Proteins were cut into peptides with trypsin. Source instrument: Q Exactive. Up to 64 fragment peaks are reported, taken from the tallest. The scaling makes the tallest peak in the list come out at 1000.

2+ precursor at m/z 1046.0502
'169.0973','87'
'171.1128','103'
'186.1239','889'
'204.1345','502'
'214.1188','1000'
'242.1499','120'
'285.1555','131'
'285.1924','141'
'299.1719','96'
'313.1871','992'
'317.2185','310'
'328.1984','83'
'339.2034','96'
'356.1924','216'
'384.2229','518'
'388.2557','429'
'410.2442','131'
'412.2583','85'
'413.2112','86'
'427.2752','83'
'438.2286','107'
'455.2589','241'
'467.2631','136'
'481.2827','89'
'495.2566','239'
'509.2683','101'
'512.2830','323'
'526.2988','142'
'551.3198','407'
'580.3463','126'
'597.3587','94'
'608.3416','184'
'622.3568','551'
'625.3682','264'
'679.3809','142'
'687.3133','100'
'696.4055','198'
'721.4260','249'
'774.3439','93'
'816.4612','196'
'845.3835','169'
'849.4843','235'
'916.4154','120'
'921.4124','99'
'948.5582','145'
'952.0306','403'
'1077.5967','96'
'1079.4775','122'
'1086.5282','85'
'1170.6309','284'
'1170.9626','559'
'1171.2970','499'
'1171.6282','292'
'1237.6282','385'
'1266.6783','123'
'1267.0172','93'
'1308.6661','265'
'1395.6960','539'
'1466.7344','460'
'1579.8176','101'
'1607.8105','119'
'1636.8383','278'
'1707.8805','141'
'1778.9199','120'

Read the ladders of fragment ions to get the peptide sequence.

The neutral mass is 2090.086 Da for the 2+ precursor at m/z 1046.0502.

Starting from water plus a proton (19.018), the y series reads from the C-terminus:
y2 204.1345: +185.1167 = perhaps G + K (order unknown)
y3 317.2185: +113.0840 = L/I
y4 388.2557: +71.0372 = A
y5 551.3198: +163.0641 = Y
y6 622.3568: +71.0370 = A
y7 721.4260: +99.0692 = V
y8 849.4843: +128.0583 = Q
y9 948.5582: +99.0739 = V
y10 1077.5967: +129.0385 = E
y11 1237.6282: +160.0315 = C(+57.02)
y12 1308.6661: +71.0379 = A
y13 1395.6960: +87.0299 = S
y14 1466.7344: +71.0384 = A
y15 1579.8176: +113.0832 = L/I
y16 1636.8383: +57.0207 = G
y17 1707.8805: +71.0422 = A
y18 1778.9199: +71.0394 = A
Beyond the last y ion, up to the whole peptide (MH+): 312.17 = unidentified residues

We read the b series from the N-terminus, starting from a proton (1.007):
b2 214.1188: +213.1115 = perhaps G + R, or N + V (order unknown)
b3 313.1871: +99.0683 = V
b4 384.2229: +71.0358 = A
b5 455.2589: +71.0360 = A
b6 512.2830: +57.0241 = G
b7 625.3682: +113.0852 = L/I
b8 696.4055: +71.0373 = A

Result: {213.1115}VAAGLASAC(+57.02)EVQVAYAL{185.1167}, incomplete where a mass is shown. Any L could be I.

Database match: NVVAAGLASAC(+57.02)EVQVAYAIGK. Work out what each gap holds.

NV weighs 213.111, for the gap of 213.1115.
GK weighs 185.116, for the gap of 185.1167.
Its calculated mass is 2090.083 Da, and the precursor gives 2090.086.

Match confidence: 99%
What each peak is: 214.1188 -> b2+, 313.1871 -> b3+, 186.1239 -> a2+, 622.3568 -> y6+, 1395.6960 -> y13+, 384.2229 -> b4+, 204.1345 -> y2+, 1466.7344 -> y14+, 388.2557 -> y4+, 551.3198 -> y5+, 1237.6282 -> y11+, 512.2830 -> b6+, 317.2185 -> y3+, 1636.8383 -> y16+, 1308.6661 -> y12+, 625.3682 -> b7+, 721.4260 -> y7+, 455.2589 -> b5+, 495.2566 -> b6-NH3+, 849.4843 -> y8+, 696.4055 -> b8+, 608.3416 -> b7-NH3+, 948.5582 -> y9+, 679.3809 -> b8-NH3+, 285.1924 -> a3+, 1707.8805 -> y17+, 1778.9199 -> y18+, 242.1499 -> internal VAA, 171.1128 -> internal VA, 1579.8176 -> y15+, 299.1719 -> internal QVA, 1077.5967 -> y10+